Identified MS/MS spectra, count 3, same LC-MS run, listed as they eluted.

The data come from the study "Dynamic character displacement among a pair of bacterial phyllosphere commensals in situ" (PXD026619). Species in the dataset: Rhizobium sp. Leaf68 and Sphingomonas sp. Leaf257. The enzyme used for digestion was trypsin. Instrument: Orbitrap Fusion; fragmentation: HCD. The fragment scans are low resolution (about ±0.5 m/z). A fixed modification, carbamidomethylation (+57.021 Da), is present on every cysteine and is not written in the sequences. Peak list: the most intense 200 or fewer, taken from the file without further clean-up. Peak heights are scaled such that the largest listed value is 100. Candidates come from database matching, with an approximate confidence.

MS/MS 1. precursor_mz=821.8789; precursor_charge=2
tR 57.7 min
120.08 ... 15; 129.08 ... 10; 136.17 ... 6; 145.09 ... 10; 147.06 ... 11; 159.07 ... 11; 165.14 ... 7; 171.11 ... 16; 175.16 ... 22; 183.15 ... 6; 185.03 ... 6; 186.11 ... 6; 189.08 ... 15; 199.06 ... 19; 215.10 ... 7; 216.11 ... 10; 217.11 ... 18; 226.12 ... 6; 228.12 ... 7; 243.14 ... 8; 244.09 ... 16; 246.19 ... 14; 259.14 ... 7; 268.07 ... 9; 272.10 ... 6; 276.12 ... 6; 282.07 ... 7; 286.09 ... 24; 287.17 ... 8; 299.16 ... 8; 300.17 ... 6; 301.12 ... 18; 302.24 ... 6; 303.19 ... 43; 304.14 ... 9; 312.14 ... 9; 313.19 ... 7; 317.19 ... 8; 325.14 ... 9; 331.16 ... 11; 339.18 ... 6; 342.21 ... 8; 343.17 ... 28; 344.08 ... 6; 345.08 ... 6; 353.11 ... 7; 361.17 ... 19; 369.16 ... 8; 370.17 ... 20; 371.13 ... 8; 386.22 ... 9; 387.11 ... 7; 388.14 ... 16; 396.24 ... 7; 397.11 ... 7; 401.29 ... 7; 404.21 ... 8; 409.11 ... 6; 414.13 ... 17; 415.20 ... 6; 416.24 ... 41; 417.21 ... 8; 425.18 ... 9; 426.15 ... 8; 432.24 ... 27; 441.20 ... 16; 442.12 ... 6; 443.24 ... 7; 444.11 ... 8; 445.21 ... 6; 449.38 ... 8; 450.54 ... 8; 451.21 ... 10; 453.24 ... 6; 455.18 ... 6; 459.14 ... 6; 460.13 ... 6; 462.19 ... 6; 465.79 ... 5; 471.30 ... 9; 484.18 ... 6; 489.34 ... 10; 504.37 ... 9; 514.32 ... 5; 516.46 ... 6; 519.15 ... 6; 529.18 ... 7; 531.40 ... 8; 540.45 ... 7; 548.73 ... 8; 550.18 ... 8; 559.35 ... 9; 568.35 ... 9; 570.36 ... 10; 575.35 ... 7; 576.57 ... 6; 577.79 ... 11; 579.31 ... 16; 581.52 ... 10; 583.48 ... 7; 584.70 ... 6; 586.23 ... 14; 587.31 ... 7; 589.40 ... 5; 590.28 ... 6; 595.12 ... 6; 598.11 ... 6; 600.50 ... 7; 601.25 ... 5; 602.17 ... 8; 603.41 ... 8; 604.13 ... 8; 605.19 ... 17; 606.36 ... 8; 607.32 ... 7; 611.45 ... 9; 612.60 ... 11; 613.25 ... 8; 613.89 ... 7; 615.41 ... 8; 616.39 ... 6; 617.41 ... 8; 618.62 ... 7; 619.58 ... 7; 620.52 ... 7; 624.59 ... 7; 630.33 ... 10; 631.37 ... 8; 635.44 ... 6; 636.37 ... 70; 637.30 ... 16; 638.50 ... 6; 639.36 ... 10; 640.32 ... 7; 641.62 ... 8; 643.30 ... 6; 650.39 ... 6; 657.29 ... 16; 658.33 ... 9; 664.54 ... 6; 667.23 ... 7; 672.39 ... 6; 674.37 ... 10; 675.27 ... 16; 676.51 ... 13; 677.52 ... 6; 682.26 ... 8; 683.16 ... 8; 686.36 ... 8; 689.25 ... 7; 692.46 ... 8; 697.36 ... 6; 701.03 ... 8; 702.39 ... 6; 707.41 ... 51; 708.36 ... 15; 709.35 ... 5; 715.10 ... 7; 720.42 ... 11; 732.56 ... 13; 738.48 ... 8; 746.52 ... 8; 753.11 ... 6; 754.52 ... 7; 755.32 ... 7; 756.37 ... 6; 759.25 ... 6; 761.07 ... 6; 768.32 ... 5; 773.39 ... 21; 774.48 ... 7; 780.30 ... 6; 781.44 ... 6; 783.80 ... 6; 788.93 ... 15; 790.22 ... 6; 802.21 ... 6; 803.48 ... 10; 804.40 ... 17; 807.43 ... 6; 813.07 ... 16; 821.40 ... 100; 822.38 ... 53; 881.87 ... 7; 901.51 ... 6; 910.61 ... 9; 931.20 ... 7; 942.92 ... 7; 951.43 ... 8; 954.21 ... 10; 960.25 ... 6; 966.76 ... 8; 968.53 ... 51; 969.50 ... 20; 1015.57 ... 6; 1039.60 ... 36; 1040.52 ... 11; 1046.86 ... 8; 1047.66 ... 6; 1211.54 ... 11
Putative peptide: DTSGAGDAFNAGYLGAR
Match probability: 0.99
Labelled peaks:
175.16,y1 +R
246.19,y2 +A
303.19,y3 +G
416.24,y4 +L
579.31,y5 +Y
636.37,y6 +G
707.41,y7 +A
968.53,y9 +FN
1039.60,y10 +A
1211.54,y12 +GD
217.11,b2 +DT
304.14,b3 +S
361.17,b4 +G
432.24,b5 +A
675.27,b8 +GDA
199.06,b2-H2O
286.09,b3-H2O
343.17,b4-H2O
586.23,b7-H2O
657.29,b8-H2O
189.08,a2
276.12,a3
404.21,a5
804.40,y8-NH3 or b9-H2O
813.07,parent-H2O 2+
120.08,immonium F
136.17,immonium Y
417.21,y4 iso1
587.31,b7-H2O iso1
637.30,y6 iso1
658.33,b8-H2O iso1
708.36,y7 iso1
969.50,y9 iso1
1040.52,y10 iso1

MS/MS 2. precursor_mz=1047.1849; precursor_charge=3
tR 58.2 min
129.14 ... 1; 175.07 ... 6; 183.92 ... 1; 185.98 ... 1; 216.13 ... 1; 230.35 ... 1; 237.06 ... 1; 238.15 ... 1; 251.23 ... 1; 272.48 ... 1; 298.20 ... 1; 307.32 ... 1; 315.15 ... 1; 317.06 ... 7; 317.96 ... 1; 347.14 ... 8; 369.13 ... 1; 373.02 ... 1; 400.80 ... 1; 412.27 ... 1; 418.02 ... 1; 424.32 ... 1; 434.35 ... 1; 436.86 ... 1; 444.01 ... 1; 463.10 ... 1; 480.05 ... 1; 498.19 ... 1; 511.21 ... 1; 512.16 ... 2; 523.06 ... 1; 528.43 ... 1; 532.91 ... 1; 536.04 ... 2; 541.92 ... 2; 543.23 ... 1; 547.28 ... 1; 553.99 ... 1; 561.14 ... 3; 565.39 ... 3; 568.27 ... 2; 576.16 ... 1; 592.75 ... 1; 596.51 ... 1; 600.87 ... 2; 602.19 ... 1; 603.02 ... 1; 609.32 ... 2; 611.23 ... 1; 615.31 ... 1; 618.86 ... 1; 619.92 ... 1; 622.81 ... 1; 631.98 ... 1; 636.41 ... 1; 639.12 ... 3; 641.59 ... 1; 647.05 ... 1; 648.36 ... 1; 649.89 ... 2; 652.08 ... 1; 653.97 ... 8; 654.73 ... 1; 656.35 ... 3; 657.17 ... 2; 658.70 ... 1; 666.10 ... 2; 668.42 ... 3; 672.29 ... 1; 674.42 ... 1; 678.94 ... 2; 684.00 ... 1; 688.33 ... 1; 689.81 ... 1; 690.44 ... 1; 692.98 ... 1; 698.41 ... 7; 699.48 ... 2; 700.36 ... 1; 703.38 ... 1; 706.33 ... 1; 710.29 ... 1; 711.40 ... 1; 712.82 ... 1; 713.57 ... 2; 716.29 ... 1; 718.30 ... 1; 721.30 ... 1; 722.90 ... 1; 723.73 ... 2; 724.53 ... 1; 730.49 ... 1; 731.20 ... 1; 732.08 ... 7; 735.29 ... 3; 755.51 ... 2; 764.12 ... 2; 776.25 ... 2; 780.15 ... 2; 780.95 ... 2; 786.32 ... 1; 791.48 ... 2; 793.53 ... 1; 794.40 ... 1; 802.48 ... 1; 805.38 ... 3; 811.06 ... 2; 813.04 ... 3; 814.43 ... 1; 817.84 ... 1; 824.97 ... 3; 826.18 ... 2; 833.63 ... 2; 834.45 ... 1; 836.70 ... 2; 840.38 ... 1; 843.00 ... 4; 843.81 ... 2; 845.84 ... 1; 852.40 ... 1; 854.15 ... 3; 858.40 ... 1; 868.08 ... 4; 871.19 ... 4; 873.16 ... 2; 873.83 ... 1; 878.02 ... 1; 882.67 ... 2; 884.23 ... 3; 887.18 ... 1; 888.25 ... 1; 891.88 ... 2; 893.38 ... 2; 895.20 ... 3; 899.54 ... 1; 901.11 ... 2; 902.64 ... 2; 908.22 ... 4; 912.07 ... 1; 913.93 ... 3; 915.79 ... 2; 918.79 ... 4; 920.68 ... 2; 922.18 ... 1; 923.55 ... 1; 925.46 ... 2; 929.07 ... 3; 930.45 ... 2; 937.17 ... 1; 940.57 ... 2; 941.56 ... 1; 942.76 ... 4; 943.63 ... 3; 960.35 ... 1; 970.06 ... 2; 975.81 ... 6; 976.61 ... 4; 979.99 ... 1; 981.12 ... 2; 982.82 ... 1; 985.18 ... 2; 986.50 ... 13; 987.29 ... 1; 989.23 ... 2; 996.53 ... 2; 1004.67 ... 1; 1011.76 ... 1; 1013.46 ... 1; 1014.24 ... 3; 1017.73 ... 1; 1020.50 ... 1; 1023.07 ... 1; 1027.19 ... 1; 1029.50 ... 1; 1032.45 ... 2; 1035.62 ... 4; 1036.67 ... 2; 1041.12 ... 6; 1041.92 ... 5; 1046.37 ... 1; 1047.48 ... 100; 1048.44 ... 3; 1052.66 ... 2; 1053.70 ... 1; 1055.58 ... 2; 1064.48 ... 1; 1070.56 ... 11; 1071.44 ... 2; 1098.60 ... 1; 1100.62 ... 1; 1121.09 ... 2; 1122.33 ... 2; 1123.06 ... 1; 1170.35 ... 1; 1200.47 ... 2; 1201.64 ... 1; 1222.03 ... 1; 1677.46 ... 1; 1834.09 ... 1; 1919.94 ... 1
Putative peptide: VDVSQIKEHAEVVGADGVHVGTVDHVDGDR
Match probability: 0.99
Labelled peaks:
175.07,y1 +R
347.14,y3 +GD
561.14,y5 +VD
698.41,y6 +H
1013.46,y9 +TVD
1070.56,y10 +G
653.97,y12 2+ +HV
703.38,y13 2+ +V
732.08,y14 2+ +G
824.97,y16 2+ +AD
1052.66,y21 2+
1121.09,y22 2+ +H
942.76,y27 3+
975.81,y28 3+ +V
899.54,b8
618.86,b11 2+ +HAE
668.42,b12 2+ +V
868.08,b17 2+
1834.09,b18 +V
986.50,b19 2+ +H
1035.62,b20 2+ +V
1222.03,b24 2+
543.23,y5-H2O
511.21,b5-H2O
1041.12,parent-H2O 3+
699.48,y6 iso1
1071.44,y10 iso1

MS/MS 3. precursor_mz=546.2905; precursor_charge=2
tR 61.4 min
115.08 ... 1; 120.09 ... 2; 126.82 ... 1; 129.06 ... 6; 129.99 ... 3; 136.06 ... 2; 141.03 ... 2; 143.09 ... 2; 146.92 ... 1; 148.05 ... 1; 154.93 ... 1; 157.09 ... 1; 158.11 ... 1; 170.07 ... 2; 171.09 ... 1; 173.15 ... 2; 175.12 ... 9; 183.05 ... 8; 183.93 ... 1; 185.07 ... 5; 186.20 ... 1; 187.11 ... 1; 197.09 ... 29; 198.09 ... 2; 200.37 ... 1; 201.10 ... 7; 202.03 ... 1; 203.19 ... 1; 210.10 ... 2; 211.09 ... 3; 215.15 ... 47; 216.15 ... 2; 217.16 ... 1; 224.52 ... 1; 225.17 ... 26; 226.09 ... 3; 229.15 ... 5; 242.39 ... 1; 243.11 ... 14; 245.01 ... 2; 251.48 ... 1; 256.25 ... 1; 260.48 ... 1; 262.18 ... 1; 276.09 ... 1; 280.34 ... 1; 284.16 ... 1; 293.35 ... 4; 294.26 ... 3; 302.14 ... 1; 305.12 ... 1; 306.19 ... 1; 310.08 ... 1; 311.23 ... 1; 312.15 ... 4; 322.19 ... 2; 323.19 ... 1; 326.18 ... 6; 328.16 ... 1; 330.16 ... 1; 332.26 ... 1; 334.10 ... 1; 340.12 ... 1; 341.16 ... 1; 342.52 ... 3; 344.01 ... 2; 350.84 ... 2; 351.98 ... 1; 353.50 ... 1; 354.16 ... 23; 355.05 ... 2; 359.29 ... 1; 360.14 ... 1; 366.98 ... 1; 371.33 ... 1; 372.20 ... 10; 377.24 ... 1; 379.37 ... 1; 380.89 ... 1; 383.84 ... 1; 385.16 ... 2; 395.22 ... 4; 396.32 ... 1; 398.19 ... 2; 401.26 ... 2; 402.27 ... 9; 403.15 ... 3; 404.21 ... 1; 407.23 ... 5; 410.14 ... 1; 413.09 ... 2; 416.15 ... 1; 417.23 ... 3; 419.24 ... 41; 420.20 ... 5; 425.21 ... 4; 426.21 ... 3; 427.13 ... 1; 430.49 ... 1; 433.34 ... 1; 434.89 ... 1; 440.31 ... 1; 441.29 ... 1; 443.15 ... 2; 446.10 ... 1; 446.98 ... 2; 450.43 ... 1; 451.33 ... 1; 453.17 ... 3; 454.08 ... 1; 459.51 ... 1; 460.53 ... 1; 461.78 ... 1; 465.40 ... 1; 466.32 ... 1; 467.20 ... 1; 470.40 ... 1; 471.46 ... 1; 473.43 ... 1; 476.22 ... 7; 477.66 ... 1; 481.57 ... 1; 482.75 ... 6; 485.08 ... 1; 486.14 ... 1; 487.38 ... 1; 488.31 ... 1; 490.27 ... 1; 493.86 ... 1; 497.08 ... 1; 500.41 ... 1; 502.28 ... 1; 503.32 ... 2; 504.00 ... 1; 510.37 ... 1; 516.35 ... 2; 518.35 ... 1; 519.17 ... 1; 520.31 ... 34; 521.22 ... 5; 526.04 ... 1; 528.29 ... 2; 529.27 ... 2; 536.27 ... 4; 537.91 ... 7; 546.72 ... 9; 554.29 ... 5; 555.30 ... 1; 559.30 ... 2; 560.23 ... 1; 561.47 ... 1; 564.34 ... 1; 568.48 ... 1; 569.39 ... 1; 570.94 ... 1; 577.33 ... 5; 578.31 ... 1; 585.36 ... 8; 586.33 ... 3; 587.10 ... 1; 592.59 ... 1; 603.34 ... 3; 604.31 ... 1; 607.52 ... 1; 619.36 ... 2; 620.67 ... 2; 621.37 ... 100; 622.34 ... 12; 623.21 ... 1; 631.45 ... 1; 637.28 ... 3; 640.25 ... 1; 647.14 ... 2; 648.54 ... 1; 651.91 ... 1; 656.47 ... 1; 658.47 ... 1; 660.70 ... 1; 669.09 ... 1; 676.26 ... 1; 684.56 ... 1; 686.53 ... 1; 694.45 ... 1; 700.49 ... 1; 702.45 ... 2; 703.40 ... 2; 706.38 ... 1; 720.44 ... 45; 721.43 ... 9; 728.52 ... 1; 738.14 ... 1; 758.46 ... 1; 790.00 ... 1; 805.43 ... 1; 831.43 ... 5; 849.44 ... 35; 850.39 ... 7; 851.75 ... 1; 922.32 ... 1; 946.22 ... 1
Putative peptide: ELEVTTPFR
Match probability: 0.99
Labelled peaks:
175.12,y1 +R
419.24,y3 +PF
520.31,y4 +T
621.37,y5 +T
720.44,y6 +V
849.44,y7 +E
425.21,y7 2+
243.11,b2 +EL
372.20,b3 +E
401.26,y3-H2O
402.27,y3-NH3
503.32,y4-NH3
603.34,y5-H2O
831.43,y7-H2O
225.17,b2-H2O
354.16,b3-H2O
453.17,b4-H2O
554.29,b5-H2O
215.15,a2
120.09,immonium F
355.05,b3-H2O iso1
403.15,y3-NH3 iso1
420.20,y3 iso1
454.08,b4-H2O iso1
521.22,y4 iso1
555.30,b5-H2O iso1
604.31,y5-H2O iso1
622.34,y5 iso1
721.43,y6 iso1
850.39,y7 iso1